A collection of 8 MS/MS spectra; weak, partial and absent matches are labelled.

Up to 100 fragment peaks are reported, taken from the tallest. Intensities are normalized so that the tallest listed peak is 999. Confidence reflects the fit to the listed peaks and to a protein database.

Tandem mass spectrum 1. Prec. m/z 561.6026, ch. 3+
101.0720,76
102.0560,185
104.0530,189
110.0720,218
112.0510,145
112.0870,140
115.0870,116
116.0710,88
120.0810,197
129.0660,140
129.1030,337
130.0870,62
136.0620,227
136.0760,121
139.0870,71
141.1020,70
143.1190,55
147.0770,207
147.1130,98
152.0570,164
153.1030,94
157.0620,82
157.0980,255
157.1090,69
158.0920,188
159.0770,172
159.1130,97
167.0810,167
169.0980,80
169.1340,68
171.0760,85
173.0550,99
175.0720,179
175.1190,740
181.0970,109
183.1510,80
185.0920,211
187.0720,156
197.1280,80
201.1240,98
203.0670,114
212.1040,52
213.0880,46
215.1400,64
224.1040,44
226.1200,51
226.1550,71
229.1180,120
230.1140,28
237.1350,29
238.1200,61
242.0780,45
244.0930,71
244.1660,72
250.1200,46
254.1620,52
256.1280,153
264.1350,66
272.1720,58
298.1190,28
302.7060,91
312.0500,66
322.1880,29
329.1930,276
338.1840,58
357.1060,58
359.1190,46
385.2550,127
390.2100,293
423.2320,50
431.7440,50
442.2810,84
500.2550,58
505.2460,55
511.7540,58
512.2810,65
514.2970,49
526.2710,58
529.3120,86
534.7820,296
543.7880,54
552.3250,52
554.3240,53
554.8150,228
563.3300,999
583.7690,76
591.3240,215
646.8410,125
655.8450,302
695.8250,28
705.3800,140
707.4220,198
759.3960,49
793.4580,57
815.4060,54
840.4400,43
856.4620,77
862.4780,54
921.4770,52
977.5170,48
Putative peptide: SSVELPRQS(+79.97)LDSQR isolated at M+1
ID confidence: likely
Annotation: 175.12 -> y1 | 655.85 -> y11-H3PO4++ | 534.78 -> y9-H3PO4++ | 390.21 -> y3 | 591.32 -> y10-H3PO4++ | 147.08 -> a2 | 158.09 -> y1-NH3 | 102.06 -> Imm-E | 175.07 -> b2 | 256.13 -> b3-H2O | 112.09 -> Imm-R-NH3 | 705.38 -> y12-H3PO4++ | 157.06 -> b2-H2O | 101.07 -> Imm-Q | 583.77 -> y9++ | 157.11 -> y1-H2O | 815.41 -> y7-H3PO4 | 695.83 -> y11-H2O++

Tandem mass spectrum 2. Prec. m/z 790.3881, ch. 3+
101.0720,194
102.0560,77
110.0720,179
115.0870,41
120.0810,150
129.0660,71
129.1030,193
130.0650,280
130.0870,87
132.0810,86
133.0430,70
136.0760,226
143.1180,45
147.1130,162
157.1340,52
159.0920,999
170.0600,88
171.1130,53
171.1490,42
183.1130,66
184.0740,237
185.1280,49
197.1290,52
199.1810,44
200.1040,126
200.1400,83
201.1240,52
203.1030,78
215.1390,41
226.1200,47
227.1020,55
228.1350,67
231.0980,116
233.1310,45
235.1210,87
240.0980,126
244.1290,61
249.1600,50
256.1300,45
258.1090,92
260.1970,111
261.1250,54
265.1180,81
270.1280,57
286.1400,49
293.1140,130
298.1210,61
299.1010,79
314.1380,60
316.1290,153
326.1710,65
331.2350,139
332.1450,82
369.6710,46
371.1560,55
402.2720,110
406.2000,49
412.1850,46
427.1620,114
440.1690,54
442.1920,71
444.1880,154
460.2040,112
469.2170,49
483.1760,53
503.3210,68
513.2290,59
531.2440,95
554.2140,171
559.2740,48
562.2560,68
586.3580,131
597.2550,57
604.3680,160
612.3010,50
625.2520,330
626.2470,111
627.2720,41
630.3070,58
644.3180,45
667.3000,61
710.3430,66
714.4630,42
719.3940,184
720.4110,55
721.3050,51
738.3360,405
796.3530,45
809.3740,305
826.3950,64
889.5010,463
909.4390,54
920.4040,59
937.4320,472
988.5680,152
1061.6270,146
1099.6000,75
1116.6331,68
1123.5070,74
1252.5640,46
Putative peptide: AAC(+57.02)HNALAQWEQVVADTTAALK isolated at M+1
ID confidence: likely
Other contenders: AAC(+57.02)HNALAQWEQ(+0.98)VVADTTAALK - long shot
The extra dalton could be deamidation or an isotope peak.
Annotation (first sequence): 159.09 -> Imm-W | 937.43 -> b9 | 889.50 -> y9 | 738.34 -> b7 | 625.25 -> b6 | 809.37 -> b8 | 101.07 -> Imm-Q | 129.10 -> y1-H2O | 719.39 -> y7 | 110.07 -> Imm-H | 554.21 -> b5 | 147.11 -> y1 | 604.37 -> y6 | 444.19 -> QWE internal | 316.13 -> WE internal | 988.57 -> y10 | 331.24 -> y3 | 586.36 -> y6-H2O | 200.10 -> AQ internal | 240.10 -> EQ-H2O internal | 260.20 -> y2 | 402.27 -> y4 | 258.11 -> EQ internal | 130.09 -> y1-NH3 | 200.14 -> QV-CO internal | 203.10 -> TT internal | 102.06 -> Imm-E | 1099.60 -> y11-NH3 | 1123.51 -> b10 | 133.04 -> Imm-C(cam) | 1116.63 -> y11 | 562.26 -> b10++ | 503.32 -> y5 | 228.14 -> QV internal | 710.34 -> a7 | 298.12 -> WE-H2O internal | 244.13 -> TAA internal | 920.40 -> b9-NH3 | 597.26 -> a6 | 909.44 -> a9 | 440.17 -> b4 | 171.11 -> VA internal | 483.18 -> AC(+57.02)HN internal | 157.13 -> AL-CO internal | 721.31 -> b7-NH3 | 469.22 -> b9++ | 286.14 -> VAD internal | 185.13 -> AL internal | 226.12 -> TAA-H2O internal | 1252.56 -> b11 | 369.67 -> b7++ | 143.12 -> VA-CO internal | 115.09 -> a2

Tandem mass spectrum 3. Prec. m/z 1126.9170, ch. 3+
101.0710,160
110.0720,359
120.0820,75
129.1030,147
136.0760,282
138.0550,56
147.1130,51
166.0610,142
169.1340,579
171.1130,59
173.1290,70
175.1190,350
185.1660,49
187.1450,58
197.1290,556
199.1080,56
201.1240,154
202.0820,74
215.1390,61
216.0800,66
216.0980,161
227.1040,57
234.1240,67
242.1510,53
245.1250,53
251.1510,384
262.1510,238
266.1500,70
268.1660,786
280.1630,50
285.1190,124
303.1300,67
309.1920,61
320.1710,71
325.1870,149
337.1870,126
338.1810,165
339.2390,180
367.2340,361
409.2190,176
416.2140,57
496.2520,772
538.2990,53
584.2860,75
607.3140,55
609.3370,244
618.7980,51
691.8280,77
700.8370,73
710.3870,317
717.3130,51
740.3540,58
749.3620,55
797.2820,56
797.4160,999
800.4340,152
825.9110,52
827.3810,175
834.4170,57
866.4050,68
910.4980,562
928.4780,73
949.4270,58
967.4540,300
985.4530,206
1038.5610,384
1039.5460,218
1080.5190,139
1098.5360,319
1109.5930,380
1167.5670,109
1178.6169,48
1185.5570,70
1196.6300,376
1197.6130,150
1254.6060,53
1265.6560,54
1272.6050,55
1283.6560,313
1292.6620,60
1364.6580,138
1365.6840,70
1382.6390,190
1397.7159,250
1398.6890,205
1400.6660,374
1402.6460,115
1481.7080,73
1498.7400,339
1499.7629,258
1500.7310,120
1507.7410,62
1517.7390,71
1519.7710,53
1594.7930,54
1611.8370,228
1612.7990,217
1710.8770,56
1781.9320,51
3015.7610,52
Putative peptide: IHSLSSSDGTLSSQPVAVLTNSSAQISTLSFSR isolated at M+1
ID confidence: near certain
Annotation: 797.42 -> y7 | 268.17 -> PVA internal | 496.25 -> y4 | 169.13 -> PV-CO internal | 910.50 -> y8 | 197.13 -> PV internal | 251.15 -> b2 | 1038.56 -> y9 | 1109.59 -> y10 | 1196.63 -> y11 | 1400.67 -> b14 | 367.23 -> PVAV internal | 110.07 -> Imm-H | 175.12 -> y1 | 1498.74 -> y14 | 1098.54 -> b11 | 710.39 -> y6 | 1283.66 -> y12 | 967.45 -> b10-H2O | 1397.72 -> y13 | 609.34 -> y5 | 262.15 -> y2 | 1611.84 -> y15 | 985.45 -> b10 | 1382.64 -> b14-H2O | 409.22 -> y3 | 827.38 -> b8 | 338.18 -> b3 | 216.10 -> SQ internal | 101.07 -> Imm-Q | 201.12 -> SL internal | 325.19 -> QPV internal | 1080.52 -> b11-H2O | 285.12 -> SSQ-H2O internal | 1167.57 -> b12-H2O | 691.83 -> b14-H2O++ | 120.08 -> Imm-F | 584.29 -> b12-H2O++ | 202.08 -> NS internal | 700.84 -> b14++ | 1481.71 -> y14-NH3 | 320.17 -> b3-H2O | 1185.56 -> b12 | 173.13 -> SL-CO internal | 866.41 -> b9-H2O | 303.13 -> SSQ internal | 215.14 -> TL internal | 171.11 -> VA internal | 740.35 -> b15-H2O++ | 187.15 -> TL-CO internal | 834.42 -> b17++ | 416.21 -> LSSQ internal | 1710.88 -> y16 | 749.36 -> b15++ | 1272.61 -> b13 | 607.31 -> b6-H2O | 1594.79 -> y15-NH3 | 1265.66 -> y12-H2O | 1254.61 -> b13-H2O | 538.30 -> b5 | 242.15 -> QI internal | 245.13 -> y2-NH3 | 825.91 -> b17-NH3++ | 1781.93 -> y17 | 1178.62 -> y11-H2O

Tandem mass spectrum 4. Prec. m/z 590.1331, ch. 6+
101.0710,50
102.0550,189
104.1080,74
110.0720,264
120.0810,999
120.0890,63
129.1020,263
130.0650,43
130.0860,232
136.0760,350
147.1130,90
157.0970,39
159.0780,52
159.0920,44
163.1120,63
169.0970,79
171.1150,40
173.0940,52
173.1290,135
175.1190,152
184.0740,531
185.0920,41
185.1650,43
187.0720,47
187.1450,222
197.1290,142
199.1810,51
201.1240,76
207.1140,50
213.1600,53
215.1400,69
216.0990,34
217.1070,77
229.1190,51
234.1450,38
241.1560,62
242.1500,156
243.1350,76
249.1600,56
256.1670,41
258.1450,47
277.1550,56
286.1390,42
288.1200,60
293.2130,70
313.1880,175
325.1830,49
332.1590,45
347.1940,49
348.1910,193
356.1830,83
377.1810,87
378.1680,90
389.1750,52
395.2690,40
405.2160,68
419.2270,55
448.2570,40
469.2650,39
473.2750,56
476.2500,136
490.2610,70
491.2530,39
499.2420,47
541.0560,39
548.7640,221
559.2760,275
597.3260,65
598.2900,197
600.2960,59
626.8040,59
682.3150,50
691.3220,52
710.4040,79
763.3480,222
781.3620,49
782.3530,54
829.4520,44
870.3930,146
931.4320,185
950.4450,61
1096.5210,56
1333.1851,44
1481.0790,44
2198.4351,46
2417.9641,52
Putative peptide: ELHHTYPAFVGELITTSAELLQTLSSHPDAEK isolated at M+1
ID confidence: likely
Other contenders: ELHHTYPAFVGELITTSAELLQ(+0.98)TLSSHPDAEK - long shot
The extra dalton could be deamidation or an isotope peak.
Annotation (first sequence): 120.08 -> Imm-F | 136.08 -> Imm-Y | 559.28 -> y5 | 110.07 -> Imm-H | 129.10 -> y1-H2O | 130.09 -> y1-NH3 | 763.35 -> b6-H2O | 548.76 -> b9++ | 598.29 -> b10++ | 102.06 -> a1 | 931.43 -> b8-H2O | 242.15 -> LQ internal | 870.39 -> y8 | 173.13 -> LS-CO internal | 147.11 -> y1 | 169.10 -> PA internal | 201.12 -> LS internal | 243.14 -> b2 | 215.14 -> a2 | 288.12 -> SAE internal | 626.80 -> b11++ | 600.30 -> b5-H2O | 1096.52 -> b9 | 159.08 -> SA internal | 691.32 -> b12++ | 101.07 -> Imm-Q | 682.32 -> b12-H2O++ | 347.19 -> y3 | 781.36 -> b6 | 499.24 -> b4-H2O | 187.07 -> GE internal | 258.15 -> y2-H2O | 332.16 -> YPA internal | 1333.19 -> b24++ | 286.14 -> VGE internal | 157.10 -> VG internal

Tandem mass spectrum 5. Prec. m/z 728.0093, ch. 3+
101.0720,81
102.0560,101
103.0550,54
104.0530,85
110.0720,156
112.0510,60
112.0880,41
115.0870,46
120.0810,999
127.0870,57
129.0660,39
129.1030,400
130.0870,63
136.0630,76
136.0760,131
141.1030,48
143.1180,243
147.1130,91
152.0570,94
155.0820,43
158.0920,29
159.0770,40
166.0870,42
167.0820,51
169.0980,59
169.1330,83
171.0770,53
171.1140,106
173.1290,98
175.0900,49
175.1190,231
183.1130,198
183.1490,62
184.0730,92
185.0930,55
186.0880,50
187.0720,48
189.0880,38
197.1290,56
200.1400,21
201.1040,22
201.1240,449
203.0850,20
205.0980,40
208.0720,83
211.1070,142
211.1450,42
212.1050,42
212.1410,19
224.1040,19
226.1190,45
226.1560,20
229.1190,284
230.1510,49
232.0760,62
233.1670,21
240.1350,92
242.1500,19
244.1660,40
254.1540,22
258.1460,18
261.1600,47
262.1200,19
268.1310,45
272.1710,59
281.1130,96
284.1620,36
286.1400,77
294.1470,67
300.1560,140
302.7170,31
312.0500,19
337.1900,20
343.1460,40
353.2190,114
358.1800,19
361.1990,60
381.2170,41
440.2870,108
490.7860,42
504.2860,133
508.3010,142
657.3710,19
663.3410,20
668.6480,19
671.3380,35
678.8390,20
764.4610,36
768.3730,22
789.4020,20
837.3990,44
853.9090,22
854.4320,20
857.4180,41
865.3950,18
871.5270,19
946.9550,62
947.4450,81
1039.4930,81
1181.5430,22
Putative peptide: EVGIAC(+57.02)LS(+79.97)PGFITHDPLM(+15.99)K isolated at M+1
ID confidence: toss-up
Annotation: 120.08 -> Imm-F | 201.12 -> a2 | 129.10 -> y1-H2O | 229.12 -> b2 | 110.07 -> Imm-H | 211.11 -> b2-H2O | 504.29 -> y4 | 440.29 -> y4-CH4SO | 102.06 -> a1 | 147.11 -> y1 | 104.05 -> Imm-M | 286.14 -> b3 | 294.15 -> y2 | 130.09 -> y1-NH3 | 230.15 -> y2-CH4SO | 268.13 -> b3-H2O | 381.22 -> b4-H2O | 857.42 -> y7 | 358.18 -> PLM(+15.99) internal | 242.15 -> GIA internal | 258.15 -> a3

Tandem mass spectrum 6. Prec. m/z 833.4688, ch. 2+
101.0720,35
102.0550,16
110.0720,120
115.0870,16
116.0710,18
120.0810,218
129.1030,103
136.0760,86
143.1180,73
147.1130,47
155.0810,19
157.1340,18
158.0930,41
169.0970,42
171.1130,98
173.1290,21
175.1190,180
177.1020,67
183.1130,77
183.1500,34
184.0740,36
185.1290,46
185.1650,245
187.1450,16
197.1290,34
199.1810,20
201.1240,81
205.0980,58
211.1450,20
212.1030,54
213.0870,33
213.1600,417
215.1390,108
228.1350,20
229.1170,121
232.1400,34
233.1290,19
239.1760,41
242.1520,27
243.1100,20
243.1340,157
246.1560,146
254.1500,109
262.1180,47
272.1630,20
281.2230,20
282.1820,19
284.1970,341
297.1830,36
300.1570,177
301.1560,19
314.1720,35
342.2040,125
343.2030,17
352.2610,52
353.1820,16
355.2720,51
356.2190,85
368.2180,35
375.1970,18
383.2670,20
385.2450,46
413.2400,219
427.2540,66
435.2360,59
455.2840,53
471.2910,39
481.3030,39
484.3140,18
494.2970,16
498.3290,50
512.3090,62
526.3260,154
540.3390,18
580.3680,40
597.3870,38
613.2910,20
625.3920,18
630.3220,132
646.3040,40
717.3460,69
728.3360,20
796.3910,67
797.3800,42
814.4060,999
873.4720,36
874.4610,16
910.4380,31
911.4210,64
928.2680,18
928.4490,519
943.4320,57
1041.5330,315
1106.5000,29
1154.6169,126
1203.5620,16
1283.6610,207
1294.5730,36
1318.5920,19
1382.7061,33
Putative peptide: no reliable match

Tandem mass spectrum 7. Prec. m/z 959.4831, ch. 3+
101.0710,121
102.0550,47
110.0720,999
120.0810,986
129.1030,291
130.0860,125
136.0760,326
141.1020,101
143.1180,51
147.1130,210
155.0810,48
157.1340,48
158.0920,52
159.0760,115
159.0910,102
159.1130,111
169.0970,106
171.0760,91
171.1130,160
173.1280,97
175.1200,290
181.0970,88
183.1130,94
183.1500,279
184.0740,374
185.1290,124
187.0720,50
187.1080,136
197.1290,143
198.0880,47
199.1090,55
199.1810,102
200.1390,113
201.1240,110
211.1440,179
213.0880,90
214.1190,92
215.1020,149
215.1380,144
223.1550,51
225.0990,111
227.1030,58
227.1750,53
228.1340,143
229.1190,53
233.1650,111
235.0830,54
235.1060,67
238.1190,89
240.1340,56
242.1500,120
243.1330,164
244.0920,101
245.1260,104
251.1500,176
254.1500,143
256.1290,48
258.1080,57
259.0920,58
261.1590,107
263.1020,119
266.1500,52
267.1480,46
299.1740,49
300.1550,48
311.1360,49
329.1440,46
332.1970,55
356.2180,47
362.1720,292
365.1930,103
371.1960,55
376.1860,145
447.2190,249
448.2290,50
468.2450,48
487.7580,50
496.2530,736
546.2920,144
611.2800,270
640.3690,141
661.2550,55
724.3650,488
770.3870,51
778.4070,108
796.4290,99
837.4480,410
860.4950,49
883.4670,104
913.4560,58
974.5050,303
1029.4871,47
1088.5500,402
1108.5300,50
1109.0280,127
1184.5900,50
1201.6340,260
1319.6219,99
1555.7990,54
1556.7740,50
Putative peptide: VDFLALHSYGTDGPTVLNHLLDAYSR isolated at M+2
ID confidence: near certain
Annotation: 110.07 -> Imm-H | 120.08 -> Imm-F | 496.25 -> y4 | 724.37 -> y6 | 837.45 -> y7 | 1088.55 -> y9 | 136.08 -> Imm-Y | 974.51 -> y8 | 362.17 -> b3 | 175.12 -> y1 | 611.28 -> y5 | 1201.63 -> y10 | 251.15 -> LH internal | 171.11 -> PT-CO internal | 215.10 -> b2 | 376.19 -> DFL internal | 546.29 -> b5 | 228.13 -> LN internal | 187.11 -> a2 | 1109.03 -> y20++ M+1 | 185.13 -> LA internal | 263.10 -> DF internal | 159.08 -> GT internal | 200.14 -> LN-CO internal | 225.10 -> HS internal | 233.17 -> FL-CO internal | 201.12 -> TV internal | 778.41 -> y14++ | 261.16 -> FL internal | 883.47 -> b8 | 245.13 -> y2-NH3 | 365.19 -> LNH internal | 199.18 -> LL-CO internal | 1319.62 -> b12 | 796.43 -> b7 | 173.13 -> TV-CO internal | 183.11 -> TV-H2O internal | 238.12 -> GPT-H2O internal | 181.10 -> PT-H2O internal | 235.11 -> AY internal | 199.11 -> PT internal | 332.20 -> FLA internal | 1555.80 -> y14 | 227.18 -> LL internal | 229.12 -> LD internal | 158.09 -> y1-NH3 | 223.16 -> LH-CO internal | 1108.53 -> y20++ | 487.76 -> y8++ | 187.07 -> DA internal | 1184.59 -> y10-NH3 | 157.13 -> LA-CO internal | 256.13 -> GPT internal | 155.08 -> GP internal | 300.16 -> LDA internal

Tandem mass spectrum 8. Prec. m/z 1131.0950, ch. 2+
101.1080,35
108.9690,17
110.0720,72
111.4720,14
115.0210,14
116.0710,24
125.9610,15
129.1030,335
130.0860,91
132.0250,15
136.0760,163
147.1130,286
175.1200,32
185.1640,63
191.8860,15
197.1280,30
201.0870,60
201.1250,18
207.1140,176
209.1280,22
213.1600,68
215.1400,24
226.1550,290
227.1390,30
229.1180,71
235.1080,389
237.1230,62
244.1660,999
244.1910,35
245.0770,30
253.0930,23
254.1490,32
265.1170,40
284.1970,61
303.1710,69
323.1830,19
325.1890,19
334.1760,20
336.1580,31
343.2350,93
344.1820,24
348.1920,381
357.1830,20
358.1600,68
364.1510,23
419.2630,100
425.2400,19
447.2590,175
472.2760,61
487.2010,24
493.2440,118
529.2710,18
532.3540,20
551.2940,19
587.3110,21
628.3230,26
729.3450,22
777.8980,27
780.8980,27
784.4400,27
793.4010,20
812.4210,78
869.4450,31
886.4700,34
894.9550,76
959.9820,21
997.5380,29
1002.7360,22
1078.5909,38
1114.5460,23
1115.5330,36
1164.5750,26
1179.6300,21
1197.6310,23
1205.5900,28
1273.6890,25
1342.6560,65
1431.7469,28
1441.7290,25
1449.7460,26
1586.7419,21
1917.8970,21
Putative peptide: YAIVIDHGKVTYAELDEVPK isolated at M+1
ID confidence: near certain
Annotation: 244.17 -> y2 | 235.11 -> b2 | 348.19 -> b3 | 129.10 -> y1-H2O | 226.16 -> y2-H2O | 147.11 -> y1 | 207.11 -> a2 | 447.26 -> b4 | 136.08 -> Imm-Y | 419.26 -> a4 | 343.24 -> y3 | 130.09 -> y1-NH3 | 812.42 -> b7 | 894.96 -> b16++ | 110.07 -> Imm-H | 229.12 -> ID internal | 213.16 -> IV internal | 358.16 -> ELD internal | 185.16 -> IV-CO internal | 237.12 -> TY-CO internal | 472.28 -> y4 | 284.20 -> AIV internal | 201.09 -> AE internal | 265.12 -> TY internal | 1078.59 -> b10-H2O | 101.11 -> Imm-K | 869.45 -> b8 | 245.08 -> DE internal | 197.13 -> VP internal | 227.14 -> y2-NH3 | 997.54 -> b9 | 1431.75 -> b13 | 780.90 -> b14++ | 1164.58 -> y10 | 487.20 -> ELDE internal | 364.15 -> YAE internal | 253.09 -> DH internal | 1179.63 -> b11-H2O | 587.31 -> y5 | 793.40 -> y14++ | 323.18 -> HGK internal | 201.13 -> VT internal

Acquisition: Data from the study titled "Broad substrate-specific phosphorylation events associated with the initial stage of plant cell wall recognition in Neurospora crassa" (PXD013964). Taxonomy: Neurospora crassa. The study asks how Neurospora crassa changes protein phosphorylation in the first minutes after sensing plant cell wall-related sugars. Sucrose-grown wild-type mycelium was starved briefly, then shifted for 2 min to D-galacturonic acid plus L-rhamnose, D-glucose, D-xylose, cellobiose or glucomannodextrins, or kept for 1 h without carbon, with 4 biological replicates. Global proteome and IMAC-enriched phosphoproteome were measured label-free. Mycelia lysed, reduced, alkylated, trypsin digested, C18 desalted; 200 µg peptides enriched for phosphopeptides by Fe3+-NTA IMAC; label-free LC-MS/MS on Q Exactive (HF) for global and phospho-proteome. The digest was prepared with trypsin.